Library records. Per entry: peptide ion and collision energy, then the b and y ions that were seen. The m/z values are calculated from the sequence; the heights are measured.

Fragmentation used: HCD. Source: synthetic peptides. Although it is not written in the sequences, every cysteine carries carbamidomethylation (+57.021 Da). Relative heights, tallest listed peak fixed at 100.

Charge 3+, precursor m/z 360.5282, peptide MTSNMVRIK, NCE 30
147.113 35 y1
233.095 10 b2
258.187 1 y4^2+
260.197 14 y2
323.707 13 y5^2+
380.729 20 y6^2+
416.298 55 y3
424.245 46 y7^2+
434.170 4 b4
474.768 15 y8^2+
515.366 100 y4
646.407 95 y5
760.450 88 y6
847.482 29 y7

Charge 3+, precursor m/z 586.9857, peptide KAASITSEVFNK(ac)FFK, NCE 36
147.113 26 y1
200.139 2 b2
271.176 7 b3
294.181 30 y2
358.208 14 b4
436.737 4 y6^2+
441.250 35 y3
471.293 30 b5
572.340 16 b6
611.355 32 y4
659.372 18 b7
659.854 6 b12^2+
725.398 64 y5
788.415 64 b8
872.466 100 y6
887.483 17 b9
971.535 29 y7
1034.552 2 b10
1100.578 6 y8
1148.595 2 b11
1187.609 5 y9

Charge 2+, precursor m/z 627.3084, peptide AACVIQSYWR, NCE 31
143.081 6 b2
175.119 7 y1
303.112 42 b3
361.198 8 y2
402.181 14 b4
515.265 3 b5
524.262 7 y3
556.271 3 y8^2+
611.294 33 y4
739.352 58 y5
852.436 100 y6
951.505 46 y7
1111.535 14 y8

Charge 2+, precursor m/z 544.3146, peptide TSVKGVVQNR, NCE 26
400.741 38 y7^2+
450.275 25 y8^2+
516.289 12 y4
672.379 100 y6
800.474 25 y7

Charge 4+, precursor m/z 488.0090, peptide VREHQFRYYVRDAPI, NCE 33
229.155 5 y2
261.643 2 b4^2+
325.672 1 b5^2+
512.272 2 b11^3+
522.278 3 b4
550.615 100 b12^3+
565.286 17 y13^3+
574.294 65 b13^3+
606.645 3 b14^3+
650.337 3 b5
714.375 3 y11^2+

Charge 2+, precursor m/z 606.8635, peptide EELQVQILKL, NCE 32
132.102 7 y1
259.092 61 b2
260.197 100 y2
372.177 10 b3
373.281 33 y3
477.821 3 y8^2+
486.365 24 y4
500.235 10 b4
599.304 8 b5
614.424 37 y5
713.492 62 y6
727.362 7 b6
840.446 6 b7
841.551 39 y7
953.530 2 b8
954.635 34 y8
1083.677 3 y9

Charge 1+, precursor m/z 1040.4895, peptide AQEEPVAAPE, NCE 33
200.103 94 b2
245.113 100 y2
316.150 24 y3
329.146 61 b3
458.188 63 b4
555.241 22 b5
583.309 59 y6
654.309 40 b6
725.346 71 b7
796.384 94 b8

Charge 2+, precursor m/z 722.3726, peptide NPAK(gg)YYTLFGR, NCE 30
175.119 5 y1
212.103 22 b2
232.140 12 y2
283.140 11 b3
379.209 13 y3
492.293 11 y4
525.278 13 b4
581.306 9 y8^2+
593.341 19 y5
616.825 11 y9^2+
665.351 88 y10^2+
688.341 7 b5
756.404 46 y6
919.467 100 y7
1161.605 49 y8
1232.642 21 y9

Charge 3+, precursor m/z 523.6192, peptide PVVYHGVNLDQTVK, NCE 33
147.113 41 y1
197.128 58 b2
246.181 19 y2
296.197 23 b3
298.663 59 b5^2+
327.174 100 b6^2+
347.229 15 y3
352.203 2 y6^2+
376.708 12 b7^2+
433.730 25 b8^2+
459.260 15 b4
475.287 27 y4
490.272 6 b9^2+
547.785 27 b10^2+
555.799 100 y10^2+
590.314 32 y5
596.319 9 b5
611.814 10 b11^2+
637.330 39 y11^2+
653.341 28 b6
662.338 4 b12^2+
686.865 78 y12^2+
703.398 21 y6
736.399 61 y13^2+
752.409 7 b7
817.441 60 y7
866.452 9 b8
916.510 14 y8
973.531 60 y9
979.536 4 b9
1094.563 7 b10
1110.590 12 y10
1222.621 2 b11
1273.654 3 y11

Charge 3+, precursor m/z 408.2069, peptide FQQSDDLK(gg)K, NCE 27
147.113 34 y1
276.134 100 b2
389.251 55 y2
404.193 26 b3
491.225 10 b4
502.335 26 y3
606.252 8 b5
617.362 33 y4
721.279 19 b6
732.389 14 y5
819.421 21 y6

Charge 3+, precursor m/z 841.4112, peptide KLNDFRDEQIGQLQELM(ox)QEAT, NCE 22
120.066 40 y1
191.103 33 y2
320.145 9 y3
448.204 16 y4
471.256 9 b4
509.751 7 b8^2+
573.781 13 b9^2+
595.239 16 y5
630.323 31 b10^2+
658.833 13 b11^2+
708.323 7 y6
722.863 29 b12^2+
779.405 49 b13^2+
843.434 55 b14^2+
907.955 62 b15^2+
964.497 100 b16^2+
1038.015 84 b17^2+
1078.509 11 y9
1102.044 31 b18^2+
1166.566 38 b19^2+
1263.589 9 y11

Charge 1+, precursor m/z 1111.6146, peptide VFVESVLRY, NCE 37
247.144 100 b2
338.182 8 y2
346.213 30 b3
451.266 7 y3
475.255 15 b4
550.335 4 y4
562.287 14 b5
637.367 29 y5
661.356 4 b6
766.409 2 y6
865.478 2 y7
930.541 11 b8
1012.546 1 y8